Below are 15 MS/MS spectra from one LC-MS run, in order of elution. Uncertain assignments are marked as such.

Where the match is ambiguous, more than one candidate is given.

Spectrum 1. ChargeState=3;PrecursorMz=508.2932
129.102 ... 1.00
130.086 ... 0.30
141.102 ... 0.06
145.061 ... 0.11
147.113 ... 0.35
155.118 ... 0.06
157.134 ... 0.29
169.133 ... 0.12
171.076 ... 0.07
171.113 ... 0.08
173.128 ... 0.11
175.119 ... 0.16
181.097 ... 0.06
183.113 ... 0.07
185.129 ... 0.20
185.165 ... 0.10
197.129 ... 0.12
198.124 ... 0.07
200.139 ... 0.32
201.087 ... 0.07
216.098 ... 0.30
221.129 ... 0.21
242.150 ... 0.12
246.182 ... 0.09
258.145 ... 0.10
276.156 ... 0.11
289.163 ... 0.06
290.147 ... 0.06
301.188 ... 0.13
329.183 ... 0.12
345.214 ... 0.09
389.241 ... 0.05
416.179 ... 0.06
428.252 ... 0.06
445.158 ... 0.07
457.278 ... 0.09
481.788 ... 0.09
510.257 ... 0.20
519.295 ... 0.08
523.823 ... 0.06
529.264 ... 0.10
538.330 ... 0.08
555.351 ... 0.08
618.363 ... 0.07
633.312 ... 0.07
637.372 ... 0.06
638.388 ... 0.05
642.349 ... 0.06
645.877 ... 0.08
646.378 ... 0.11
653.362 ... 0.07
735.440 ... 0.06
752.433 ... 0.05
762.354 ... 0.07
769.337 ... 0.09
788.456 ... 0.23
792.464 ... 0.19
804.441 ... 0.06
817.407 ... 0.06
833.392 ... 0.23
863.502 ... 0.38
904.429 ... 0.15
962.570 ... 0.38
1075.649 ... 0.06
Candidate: unknown

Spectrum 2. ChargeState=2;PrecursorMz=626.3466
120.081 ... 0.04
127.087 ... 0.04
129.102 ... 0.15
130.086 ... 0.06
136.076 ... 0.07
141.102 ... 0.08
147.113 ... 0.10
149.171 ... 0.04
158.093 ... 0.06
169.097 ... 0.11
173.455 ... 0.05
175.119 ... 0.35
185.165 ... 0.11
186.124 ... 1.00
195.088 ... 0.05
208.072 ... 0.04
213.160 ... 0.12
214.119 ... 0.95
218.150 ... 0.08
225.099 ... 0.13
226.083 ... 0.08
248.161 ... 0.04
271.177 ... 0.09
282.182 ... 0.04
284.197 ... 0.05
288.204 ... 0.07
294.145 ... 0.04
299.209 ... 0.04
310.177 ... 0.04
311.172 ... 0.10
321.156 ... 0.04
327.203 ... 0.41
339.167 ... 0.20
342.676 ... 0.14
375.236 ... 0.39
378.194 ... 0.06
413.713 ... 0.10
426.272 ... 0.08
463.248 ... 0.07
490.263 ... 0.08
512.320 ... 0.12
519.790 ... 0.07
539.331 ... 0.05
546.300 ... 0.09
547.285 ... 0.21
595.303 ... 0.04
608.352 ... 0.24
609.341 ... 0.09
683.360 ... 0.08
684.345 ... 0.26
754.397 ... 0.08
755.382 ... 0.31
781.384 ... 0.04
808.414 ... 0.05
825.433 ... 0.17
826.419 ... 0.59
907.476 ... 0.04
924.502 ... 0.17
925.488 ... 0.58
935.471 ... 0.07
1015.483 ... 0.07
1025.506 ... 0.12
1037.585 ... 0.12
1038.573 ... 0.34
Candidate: no peptide assigned

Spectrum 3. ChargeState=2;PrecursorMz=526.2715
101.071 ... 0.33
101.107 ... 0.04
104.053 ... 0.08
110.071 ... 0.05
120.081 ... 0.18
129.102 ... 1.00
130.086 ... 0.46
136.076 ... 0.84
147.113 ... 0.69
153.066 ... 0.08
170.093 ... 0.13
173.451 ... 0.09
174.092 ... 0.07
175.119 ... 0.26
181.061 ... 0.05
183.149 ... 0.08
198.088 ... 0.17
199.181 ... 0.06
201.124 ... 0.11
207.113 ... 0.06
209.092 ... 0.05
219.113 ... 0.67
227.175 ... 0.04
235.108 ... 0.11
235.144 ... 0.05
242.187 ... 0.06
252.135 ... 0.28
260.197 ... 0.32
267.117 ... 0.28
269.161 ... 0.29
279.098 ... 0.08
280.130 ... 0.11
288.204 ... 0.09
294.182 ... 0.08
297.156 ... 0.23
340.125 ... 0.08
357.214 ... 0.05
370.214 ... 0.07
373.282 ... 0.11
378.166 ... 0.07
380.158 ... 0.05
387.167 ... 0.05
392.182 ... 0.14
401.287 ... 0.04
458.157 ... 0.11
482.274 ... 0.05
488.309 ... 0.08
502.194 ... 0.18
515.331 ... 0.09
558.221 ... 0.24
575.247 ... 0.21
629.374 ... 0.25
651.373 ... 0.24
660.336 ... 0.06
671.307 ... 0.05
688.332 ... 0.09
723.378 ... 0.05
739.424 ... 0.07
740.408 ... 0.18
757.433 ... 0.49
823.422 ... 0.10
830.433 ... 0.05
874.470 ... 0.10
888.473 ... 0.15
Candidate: YMQNNLLR (0.99)
Share of listed intensity explained: 28%
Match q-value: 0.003
Fragment assignments:
y1: 175.119
y2: 288.204
y3: 401.287
y4: 515.331
y5: 629.374
y6: 757.433
y7: 888.473
y6-NH3: 740.408
a2: 267.117
imm Q: 101.071
imm M: 104.053
imm Y: 136.076

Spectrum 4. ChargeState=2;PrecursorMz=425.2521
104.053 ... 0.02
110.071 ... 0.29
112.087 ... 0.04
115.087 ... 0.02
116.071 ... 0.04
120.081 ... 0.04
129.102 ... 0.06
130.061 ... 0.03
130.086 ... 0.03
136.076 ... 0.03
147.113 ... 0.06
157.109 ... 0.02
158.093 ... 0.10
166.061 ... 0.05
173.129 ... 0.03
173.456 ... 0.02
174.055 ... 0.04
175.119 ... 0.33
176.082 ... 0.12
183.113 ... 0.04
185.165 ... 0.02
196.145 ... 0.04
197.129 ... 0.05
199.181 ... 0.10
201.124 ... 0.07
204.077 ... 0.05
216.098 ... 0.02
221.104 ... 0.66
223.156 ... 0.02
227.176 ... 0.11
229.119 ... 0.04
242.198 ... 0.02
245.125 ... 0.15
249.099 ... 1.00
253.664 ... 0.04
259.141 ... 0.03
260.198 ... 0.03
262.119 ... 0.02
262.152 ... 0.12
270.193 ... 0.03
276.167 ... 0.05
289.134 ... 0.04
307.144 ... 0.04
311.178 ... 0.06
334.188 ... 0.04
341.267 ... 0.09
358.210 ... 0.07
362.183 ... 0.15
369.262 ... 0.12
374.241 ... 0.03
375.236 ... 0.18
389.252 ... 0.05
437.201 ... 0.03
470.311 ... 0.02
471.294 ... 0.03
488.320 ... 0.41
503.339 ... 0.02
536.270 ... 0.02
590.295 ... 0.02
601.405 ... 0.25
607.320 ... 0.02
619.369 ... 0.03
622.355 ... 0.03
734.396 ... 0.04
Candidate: QHIPNLK (0.55); else other (0.45)
Fragment assignments:
y1: 147.113
y2: 260.198
y3: 374.241
y4: 471.294
y1-H2O: 129.102
y1-NH3: 130.086
b2-NH3: 249.099
b3-NH3: 362.183
imm H: 110.071

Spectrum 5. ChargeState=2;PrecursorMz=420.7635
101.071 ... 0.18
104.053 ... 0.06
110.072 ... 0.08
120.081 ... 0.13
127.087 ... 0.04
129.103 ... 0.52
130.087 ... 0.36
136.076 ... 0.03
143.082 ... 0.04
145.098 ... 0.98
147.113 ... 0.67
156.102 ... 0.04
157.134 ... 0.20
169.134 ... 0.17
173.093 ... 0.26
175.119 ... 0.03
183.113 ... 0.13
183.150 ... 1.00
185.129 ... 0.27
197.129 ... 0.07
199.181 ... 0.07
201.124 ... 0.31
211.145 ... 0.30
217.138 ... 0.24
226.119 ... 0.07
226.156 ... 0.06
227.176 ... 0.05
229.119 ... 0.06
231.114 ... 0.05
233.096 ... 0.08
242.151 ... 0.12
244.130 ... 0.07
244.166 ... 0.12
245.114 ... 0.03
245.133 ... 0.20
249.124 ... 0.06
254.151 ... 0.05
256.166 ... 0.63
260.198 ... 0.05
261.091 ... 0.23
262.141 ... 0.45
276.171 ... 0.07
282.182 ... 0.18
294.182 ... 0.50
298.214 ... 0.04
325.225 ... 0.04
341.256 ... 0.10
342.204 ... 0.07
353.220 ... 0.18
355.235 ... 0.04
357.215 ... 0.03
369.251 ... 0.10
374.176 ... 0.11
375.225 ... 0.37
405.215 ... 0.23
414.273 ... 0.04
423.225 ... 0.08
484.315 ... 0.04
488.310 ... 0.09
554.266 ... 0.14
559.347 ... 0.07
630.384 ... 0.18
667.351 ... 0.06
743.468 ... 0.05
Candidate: PIAAILDK (0.90)
Share of listed intensity explained: 48%
Fragment assignments:
y1: 147.113
y2: 262.141
y3: 375.225
y4: 488.310
y5: 559.347
y6: 630.384
y7: 743.468
b2: 211.145
b3: 282.182
b4: 353.220
y1-H2O: 129.103
y1-NH3: 130.087
y2-H2O: 244.130
y2-NH3: 245.114
y3-H2O: 357.215
a2: 183.150
a4: 325.225
int(IAA): 256.166
int(AIL): 298.214
int(ILD): 342.204
int(IAAI): 369.251

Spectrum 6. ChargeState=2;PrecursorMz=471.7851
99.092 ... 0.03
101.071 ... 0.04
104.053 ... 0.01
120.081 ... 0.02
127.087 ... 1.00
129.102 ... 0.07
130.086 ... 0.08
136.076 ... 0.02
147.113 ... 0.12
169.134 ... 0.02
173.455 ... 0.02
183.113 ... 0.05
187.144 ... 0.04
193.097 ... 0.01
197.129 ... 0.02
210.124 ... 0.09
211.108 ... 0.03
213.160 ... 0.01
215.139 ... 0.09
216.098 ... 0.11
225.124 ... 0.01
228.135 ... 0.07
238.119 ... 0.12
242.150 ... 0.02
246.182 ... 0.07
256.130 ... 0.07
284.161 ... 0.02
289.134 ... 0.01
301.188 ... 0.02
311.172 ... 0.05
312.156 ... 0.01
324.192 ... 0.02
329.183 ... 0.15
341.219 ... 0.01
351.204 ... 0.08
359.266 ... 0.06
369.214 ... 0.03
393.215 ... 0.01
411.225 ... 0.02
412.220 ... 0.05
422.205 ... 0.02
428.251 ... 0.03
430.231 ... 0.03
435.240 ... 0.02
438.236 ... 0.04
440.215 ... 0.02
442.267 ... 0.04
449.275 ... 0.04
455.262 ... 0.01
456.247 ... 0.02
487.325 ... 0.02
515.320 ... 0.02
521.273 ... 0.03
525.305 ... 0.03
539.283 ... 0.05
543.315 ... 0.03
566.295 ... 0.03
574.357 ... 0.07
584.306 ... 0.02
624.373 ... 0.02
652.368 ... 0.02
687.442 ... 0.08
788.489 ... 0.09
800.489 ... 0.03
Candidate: LENINLVK (0.25); else other (0.75)
Fragment assignments:
y1: 147.113
y2: 246.182
y3: 359.266
b5: 584.306
y1-H2O: 129.102
y1-NH3: 130.086
b2-H2O: 225.124
b5-H2O: 566.295
a2: 215.139
a3: 329.183

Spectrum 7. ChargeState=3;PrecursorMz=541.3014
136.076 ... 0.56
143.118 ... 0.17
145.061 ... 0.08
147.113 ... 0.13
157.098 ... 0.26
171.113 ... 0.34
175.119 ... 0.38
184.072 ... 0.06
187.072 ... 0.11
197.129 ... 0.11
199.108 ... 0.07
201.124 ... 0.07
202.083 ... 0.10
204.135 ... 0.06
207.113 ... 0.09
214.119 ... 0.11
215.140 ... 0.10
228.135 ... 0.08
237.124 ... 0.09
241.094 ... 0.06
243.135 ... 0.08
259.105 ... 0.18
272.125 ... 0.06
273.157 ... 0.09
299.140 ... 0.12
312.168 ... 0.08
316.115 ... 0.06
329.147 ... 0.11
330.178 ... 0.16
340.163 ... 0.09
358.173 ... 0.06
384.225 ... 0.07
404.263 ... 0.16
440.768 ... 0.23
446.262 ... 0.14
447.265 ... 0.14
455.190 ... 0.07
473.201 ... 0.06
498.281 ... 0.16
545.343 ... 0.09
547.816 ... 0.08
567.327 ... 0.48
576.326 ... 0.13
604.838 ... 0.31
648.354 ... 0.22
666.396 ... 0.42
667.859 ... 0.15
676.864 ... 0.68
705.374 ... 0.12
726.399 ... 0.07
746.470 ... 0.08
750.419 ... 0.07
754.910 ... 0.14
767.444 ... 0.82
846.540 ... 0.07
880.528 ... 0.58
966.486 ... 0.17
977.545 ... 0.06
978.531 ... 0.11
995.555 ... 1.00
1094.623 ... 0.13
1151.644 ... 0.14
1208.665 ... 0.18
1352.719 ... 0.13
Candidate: no peptide assigned

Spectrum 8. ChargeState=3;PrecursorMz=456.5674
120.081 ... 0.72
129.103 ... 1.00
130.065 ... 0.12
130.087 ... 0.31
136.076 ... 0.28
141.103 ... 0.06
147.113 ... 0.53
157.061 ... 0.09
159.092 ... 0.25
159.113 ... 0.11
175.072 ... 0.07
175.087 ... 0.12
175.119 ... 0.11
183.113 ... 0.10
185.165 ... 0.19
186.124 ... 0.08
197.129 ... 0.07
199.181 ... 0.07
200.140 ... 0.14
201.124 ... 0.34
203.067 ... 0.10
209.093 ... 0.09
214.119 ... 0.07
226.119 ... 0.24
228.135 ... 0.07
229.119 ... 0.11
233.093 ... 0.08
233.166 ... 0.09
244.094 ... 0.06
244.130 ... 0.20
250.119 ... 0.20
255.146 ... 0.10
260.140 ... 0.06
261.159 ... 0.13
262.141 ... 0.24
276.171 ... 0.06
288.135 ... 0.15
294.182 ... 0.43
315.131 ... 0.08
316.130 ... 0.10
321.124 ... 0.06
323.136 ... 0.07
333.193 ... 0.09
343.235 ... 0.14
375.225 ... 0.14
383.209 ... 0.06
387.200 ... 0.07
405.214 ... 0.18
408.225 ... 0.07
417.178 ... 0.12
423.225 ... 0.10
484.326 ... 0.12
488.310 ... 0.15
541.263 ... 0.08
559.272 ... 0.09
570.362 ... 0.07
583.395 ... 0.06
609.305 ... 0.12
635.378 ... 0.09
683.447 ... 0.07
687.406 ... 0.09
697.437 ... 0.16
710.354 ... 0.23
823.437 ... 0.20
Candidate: VSDDKLTWEFK (0.99)
Share of listed intensity explained: 45%
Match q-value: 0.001
Fragment assignments:
y1: 147.113
y2: 294.182
y3: 423.225
y4: 609.305
y5: 710.354
y6: 823.437
y1-H2O: 129.103
y1-NH3: 130.087
y2-H2O: 276.171
y3-H2O: 405.214
a2: 159.113
int(KLT): 343.235
int(TWE): 417.178
imm F: 120.081
imm W: 159.092

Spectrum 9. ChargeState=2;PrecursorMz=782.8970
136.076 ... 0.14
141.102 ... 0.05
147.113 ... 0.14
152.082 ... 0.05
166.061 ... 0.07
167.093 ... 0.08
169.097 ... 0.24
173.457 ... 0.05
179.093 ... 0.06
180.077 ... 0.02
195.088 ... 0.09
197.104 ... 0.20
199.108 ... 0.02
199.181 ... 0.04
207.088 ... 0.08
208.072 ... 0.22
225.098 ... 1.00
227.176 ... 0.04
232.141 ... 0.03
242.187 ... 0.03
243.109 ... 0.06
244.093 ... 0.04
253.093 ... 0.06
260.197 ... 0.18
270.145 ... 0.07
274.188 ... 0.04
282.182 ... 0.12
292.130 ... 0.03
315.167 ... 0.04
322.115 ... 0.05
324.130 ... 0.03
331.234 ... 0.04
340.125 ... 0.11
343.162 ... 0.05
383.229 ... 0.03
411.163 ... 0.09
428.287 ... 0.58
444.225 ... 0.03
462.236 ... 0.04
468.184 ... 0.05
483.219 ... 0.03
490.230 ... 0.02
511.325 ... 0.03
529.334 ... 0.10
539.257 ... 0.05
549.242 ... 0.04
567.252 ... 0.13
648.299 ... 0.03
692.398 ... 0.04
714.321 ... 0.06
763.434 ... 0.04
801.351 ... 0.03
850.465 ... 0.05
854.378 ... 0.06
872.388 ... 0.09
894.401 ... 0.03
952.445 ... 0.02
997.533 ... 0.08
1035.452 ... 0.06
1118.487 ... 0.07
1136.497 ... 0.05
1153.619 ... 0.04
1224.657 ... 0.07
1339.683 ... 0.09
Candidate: no reliable match

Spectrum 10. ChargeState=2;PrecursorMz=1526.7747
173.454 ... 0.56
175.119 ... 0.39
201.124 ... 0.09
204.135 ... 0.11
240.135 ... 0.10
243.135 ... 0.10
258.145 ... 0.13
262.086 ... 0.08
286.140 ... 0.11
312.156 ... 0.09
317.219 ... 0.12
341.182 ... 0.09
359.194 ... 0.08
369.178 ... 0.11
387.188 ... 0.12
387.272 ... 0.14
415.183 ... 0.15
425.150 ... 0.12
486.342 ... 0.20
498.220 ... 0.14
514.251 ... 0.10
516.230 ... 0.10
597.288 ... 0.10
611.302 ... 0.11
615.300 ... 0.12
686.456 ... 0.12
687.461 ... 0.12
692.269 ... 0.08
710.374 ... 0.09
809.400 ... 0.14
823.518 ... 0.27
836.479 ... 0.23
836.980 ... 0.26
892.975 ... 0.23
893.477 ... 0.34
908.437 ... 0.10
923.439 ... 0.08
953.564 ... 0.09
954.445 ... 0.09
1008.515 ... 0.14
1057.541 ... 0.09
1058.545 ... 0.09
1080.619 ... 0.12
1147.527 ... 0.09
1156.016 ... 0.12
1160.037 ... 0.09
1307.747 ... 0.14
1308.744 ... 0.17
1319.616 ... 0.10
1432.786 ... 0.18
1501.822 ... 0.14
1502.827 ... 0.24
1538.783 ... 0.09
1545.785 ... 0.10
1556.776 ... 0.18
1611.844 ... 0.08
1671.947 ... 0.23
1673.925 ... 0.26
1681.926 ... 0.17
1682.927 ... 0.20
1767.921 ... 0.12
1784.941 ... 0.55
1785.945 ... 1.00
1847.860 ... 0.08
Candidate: none found

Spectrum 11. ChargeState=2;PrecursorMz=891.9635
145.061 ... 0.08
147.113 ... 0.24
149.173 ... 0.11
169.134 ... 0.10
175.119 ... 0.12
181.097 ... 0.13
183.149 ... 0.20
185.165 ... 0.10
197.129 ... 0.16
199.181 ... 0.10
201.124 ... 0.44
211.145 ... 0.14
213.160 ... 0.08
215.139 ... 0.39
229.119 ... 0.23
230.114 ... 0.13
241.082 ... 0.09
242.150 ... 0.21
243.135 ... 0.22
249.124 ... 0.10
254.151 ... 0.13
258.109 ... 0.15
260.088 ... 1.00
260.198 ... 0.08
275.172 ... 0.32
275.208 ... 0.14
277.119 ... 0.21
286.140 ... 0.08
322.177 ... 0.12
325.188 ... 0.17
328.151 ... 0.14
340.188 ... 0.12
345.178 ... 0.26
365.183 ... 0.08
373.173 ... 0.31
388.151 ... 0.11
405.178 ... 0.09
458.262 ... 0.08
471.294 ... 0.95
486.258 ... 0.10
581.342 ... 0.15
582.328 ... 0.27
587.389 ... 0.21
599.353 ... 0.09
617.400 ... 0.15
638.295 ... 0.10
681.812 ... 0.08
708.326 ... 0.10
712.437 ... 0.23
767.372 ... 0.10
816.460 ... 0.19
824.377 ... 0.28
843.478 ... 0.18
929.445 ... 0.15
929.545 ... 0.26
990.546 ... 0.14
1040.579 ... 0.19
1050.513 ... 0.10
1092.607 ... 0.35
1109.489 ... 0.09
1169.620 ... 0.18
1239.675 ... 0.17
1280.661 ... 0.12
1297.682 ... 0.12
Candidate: no confident match

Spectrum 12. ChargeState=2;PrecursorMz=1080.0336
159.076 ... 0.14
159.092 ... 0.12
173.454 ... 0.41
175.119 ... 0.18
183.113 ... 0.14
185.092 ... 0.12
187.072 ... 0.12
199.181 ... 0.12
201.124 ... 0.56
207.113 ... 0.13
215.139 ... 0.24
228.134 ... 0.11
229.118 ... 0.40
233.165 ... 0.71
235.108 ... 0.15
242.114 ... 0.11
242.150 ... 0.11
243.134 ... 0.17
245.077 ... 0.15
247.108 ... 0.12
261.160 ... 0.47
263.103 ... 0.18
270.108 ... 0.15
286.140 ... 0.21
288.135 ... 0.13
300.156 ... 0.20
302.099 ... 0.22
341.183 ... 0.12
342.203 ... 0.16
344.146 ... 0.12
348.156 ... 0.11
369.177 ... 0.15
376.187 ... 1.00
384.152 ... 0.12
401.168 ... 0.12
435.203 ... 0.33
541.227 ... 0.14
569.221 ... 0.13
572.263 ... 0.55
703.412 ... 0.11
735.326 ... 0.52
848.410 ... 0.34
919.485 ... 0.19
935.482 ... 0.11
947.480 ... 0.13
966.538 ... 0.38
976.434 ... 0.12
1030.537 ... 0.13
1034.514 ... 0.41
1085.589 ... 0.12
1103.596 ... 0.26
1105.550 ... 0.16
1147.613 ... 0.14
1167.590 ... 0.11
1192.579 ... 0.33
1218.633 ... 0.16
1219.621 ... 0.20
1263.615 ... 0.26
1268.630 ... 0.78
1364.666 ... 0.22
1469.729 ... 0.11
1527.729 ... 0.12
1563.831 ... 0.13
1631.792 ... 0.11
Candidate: not identified
Some peaks fit a peptide that may have been co-isolated: LFDIGEGDEVITSAYTYTASASVIYHC[Carbamidomethyl]GAK, charge 3, m/z 1080.18; its peaks: b2 261.160, b3 376.187, y4 435.203, y5 572.263, y6 735.326, y7 848.410, y8 947.480, y9 1034.514, y10 1105.550, y11 1192.579, y12 1263.615, y13 1364.666, y14 1527.729

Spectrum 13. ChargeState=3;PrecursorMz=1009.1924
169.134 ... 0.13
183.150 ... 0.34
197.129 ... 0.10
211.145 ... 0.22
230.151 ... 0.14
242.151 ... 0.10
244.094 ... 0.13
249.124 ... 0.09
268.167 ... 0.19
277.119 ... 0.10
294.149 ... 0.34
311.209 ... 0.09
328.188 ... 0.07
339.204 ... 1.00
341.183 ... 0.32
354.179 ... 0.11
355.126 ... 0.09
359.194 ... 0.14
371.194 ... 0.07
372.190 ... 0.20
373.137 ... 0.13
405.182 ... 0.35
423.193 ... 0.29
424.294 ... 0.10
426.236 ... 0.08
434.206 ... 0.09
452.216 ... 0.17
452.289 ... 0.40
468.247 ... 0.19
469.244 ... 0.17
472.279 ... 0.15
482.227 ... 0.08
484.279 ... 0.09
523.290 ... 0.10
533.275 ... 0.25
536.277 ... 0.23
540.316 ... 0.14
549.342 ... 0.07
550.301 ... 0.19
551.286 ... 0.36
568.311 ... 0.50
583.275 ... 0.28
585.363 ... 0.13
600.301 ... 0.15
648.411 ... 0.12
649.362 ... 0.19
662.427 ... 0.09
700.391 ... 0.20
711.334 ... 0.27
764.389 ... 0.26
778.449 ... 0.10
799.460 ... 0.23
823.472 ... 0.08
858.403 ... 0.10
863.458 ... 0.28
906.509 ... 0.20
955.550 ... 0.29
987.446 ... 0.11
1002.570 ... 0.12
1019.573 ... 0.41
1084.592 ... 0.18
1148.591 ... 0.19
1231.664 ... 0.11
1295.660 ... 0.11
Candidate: unidentified
Some peaks fit a peptide that may have been co-isolated: LGSNPVPIQIPIGAEDQFEGVVDLIEM[Oxidation]K, charge 3, m/z 1008.86; its peaks: y2 294.149, b4 372.190, y3 423.193, y4 536.277, b6 568.311, y5 649.362, y6 764.389, b8 778.449, y7 863.458, b9 906.509, y10 1148.591, y11 1295.660

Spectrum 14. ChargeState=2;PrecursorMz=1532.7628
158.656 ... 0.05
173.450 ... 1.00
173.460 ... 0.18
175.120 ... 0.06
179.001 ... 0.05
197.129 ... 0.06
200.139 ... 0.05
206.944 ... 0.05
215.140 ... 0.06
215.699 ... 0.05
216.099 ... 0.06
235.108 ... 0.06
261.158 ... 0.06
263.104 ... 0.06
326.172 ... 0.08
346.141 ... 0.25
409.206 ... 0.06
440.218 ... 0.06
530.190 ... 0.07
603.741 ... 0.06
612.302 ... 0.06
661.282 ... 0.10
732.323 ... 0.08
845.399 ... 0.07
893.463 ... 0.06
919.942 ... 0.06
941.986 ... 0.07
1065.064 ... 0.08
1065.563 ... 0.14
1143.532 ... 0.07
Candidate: unknown

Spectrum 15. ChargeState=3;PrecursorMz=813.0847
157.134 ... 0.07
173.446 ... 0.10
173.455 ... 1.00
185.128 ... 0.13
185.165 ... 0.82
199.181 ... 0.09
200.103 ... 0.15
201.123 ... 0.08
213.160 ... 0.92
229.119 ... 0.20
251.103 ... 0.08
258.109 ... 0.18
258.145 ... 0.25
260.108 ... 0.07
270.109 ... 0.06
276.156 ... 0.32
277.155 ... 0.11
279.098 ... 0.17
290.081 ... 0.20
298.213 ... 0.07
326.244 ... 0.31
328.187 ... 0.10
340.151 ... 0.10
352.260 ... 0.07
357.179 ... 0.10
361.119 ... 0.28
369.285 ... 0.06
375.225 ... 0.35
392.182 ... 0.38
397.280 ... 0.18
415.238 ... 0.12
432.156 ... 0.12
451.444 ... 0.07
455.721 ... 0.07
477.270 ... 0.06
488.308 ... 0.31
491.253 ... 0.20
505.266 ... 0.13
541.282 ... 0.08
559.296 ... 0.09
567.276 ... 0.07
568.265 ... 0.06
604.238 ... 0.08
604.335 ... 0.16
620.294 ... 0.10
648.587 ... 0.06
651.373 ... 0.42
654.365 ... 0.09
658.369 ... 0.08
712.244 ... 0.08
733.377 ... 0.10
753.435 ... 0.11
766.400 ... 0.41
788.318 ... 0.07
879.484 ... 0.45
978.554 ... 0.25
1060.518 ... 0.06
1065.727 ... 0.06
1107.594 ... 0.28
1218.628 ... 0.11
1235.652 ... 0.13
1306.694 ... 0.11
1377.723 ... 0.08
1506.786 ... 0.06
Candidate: VIIAMGSVC[Carbamidomethyl]EAAQEVIDYLVEK (0.98)
Share of listed intensity explained: 75%
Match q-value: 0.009
Fragment assignments:
y2: 276.156
y3: 375.225
y4: 488.308
y5: 651.373
y6: 766.400
y7: 879.484
y8: 978.554
y9: 1107.594
y10: 1235.652
y11: 1306.694
y12: 1377.723
b2: 213.160
b3: 326.244
b4: 397.280
b10: 1060.518
y2-H2O: 258.145
y10-NH3: 1218.628
b7-H2O: 654.365
b8-H2O: 753.435
a2: 185.165
a4: 369.285
int(IA-CO): 157.134
int(IA): 185.128
int(AQ): 200.103
int(EV-CO): 201.123
int(EV): 229.119
int(DY-CO): 251.103
int(QE): 258.109
int(VC[Carbamidomethyl]): 260.108
int(YL): 277.155
int(DY): 279.098
int(C[Carbamidomethyl]E): 290.081
int(IIA): 298.213
int(VID): 328.187
int(QEV): 357.179
int(C[Carbamidomethyl]EA): 361.119
int(IDY): 392.182
int(C[Carbamidomethyl]EAA): 432.156
int(VIDY): 491.253
int(IDYL): 505.266

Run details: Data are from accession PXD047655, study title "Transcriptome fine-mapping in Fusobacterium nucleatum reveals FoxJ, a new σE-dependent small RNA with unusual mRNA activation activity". Taxon: Fusobacterium nucleatum subsp. nucleatum ATCC 23726. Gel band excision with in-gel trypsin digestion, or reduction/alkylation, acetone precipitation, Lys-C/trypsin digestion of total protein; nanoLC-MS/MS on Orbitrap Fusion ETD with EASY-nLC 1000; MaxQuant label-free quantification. Sample details: strain: ATCC 23726; material: cells; genome: NZ_CP028109.1. Proteolytic enzyme: trypsin. Run on Orbitrap Fusion, fragmented with HCD.